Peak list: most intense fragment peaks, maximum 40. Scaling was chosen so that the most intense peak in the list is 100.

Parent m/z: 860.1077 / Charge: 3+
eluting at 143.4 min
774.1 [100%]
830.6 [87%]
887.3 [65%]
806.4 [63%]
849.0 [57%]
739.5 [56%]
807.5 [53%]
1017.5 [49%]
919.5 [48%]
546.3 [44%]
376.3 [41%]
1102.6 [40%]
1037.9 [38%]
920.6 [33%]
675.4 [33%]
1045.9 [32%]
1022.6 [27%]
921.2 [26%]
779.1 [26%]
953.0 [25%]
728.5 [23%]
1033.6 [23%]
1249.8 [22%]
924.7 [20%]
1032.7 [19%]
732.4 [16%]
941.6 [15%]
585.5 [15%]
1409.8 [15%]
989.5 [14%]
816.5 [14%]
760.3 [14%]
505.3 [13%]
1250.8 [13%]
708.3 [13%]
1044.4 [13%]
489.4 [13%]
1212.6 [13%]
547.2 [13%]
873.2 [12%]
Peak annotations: 376.3 -> y(1) +K(+229.16), 489.4 -> y(2) +I, 546.3 -> y(3) +G, 675.4 -> y(4) +E, 806.4 -> y(5) +M, 919.5 -> y(6) +I, 1032.7 -> y(7) +L, 585.5 -> y(8)++ +H, 779.1 -> y(11)++ +NIC(+57.02), 1044.4 -> y(16)++, 708.3 -> b(4), 1022.6 -> b(7) +QAD, 1409.8 -> b(10) +NIC(+57.02), 774.1 -> b(11)++ +H, 830.6 -> b(12)++ +L, 887.3 -> b(13)++ +I, 1045.9 -> b(16)++ +MEG, 547.2 -> y(3) isotope, 920.6 -> y(6) isotope
Interpretation: (+229.16)-FDSEQADNIC(+57.02)HLIMEGIK(+229.16)
How sure: near certain
Modified residues: a TMT 6/10/11-plex tag on the N-terminus, carbamidomethylation on C10 and a TMT 6/10/11-plex tag on K18; Chemical formula: C106[13C]8H182N26[15N]2O35S2; Calculated monoisotopic mass: 2577.2973 Da; Precursor mass error: +1.5 ppm; Share of listed intensity explained: 56%; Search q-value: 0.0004; Protein: CRE-RME-8 protein (PAPYR_609, A0ABQ8UXX0); Organism: Paratrimastix pyriformis; Observed mass: 2577.301 Da

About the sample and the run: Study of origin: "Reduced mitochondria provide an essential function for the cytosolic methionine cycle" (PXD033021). The sample analysed here came from Paratrimastix pyriformis. Experimental condition: material: cells; tmt channels: differential centrifugation subcellular fractions (LOPIT). The proteins underwent trypsin digestion. Mass spectrometer Orbitrap Fusion, fragmentation CID. Expect fragment mass errors of up to 0.5 m/z.